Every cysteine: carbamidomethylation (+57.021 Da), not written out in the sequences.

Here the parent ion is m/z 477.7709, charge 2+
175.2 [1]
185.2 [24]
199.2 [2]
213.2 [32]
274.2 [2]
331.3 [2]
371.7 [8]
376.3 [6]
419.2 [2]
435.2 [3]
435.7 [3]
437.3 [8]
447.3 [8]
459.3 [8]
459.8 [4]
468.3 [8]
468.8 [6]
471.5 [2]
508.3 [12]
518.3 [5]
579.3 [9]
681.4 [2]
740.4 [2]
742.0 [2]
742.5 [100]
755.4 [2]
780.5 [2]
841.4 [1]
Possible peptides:
1. IVYAAYVR 99%
Mods: none | Precursor error: -6.5 ppm | Explained intensity: 84% | Bond coverage: 6 of 7 | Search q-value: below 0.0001 | Neutral mass: 953.527 Da | Order not shown by the fragments: I1-V2
Ions assigned:
| m/z | ion |
|---|---|
| 742.5 | y6 |
| 213.2 | b2 |
| 185.2 | a2 |
| 508.3 | y4 |
| 579.3 | y5 |
| 437.3 | y3 |
| 371.7 | y6++ |
| 447.3 | b4 |
| 376.3 | b3 |
| 468.8 | precursor-H2O++ |
| 518.3 | b5 |
| 274.2 | y2 |
| 780.5 | b7 |
| 681.4 | b6 |
| 175.2 | y1 |

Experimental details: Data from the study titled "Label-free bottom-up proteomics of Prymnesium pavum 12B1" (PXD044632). The analysed material came from Prymnesium parvum. The sample: strain: 12B1; material: lyophilized cell pellet; extract: tryptic peptides (urea/SDS lysate). The digestion used trypsin. Instrument: Orbitrap Fusion; fragmentation: CID. The fragment scans are low resolution (about ±0.5 m/z).